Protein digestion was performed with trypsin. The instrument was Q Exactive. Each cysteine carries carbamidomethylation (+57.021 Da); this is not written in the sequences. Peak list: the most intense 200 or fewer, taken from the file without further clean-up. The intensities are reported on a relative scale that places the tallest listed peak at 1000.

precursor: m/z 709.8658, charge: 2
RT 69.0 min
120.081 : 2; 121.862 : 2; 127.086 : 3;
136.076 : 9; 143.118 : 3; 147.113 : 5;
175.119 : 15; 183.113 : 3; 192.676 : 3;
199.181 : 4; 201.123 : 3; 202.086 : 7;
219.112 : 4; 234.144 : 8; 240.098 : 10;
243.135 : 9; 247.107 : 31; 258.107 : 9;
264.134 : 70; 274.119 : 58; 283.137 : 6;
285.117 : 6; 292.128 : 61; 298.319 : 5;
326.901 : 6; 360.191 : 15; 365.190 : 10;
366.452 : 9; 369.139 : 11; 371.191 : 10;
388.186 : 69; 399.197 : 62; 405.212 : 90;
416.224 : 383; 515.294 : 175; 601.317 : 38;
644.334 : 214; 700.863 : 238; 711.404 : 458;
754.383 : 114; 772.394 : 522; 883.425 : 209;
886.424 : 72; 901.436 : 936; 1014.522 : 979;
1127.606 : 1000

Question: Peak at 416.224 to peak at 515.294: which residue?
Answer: A difference of 99.070 is observed; it matches valine (V), residue mass 99.068.

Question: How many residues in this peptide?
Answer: Number of residues: 12.

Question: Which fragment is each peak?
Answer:
immonium Y	136.076
y1	175.119
internal EQ-H2O	240.098
internal LE	243.135
internal EQ	258.107
a2	264.134
b2-H2O	274.119
b2	292.128
internal LEQ	371.191
b3-NH3	388.186
y4-NH3	399.197
b3	405.212
y4	416.224
y5	515.294
y6	644.334
precursor-H2O²⁺	700.863
y7-H2O	754.383
y7	772.394
y8-H2O	883.425
b7-H2O	886.424
y8	901.436
y9	1014.522
y10	1127.606

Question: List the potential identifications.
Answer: QYLLEQEVPGSR (99%)

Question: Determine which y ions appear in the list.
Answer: y1, y4, y5, y6, y7, y8, y9 and y10.

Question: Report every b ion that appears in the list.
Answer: b2 and b3.

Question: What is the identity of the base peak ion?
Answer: m/z 1127.606 is assigned as y10, that is, the last 10 residues (LLEQEVPGSR), charge 1+.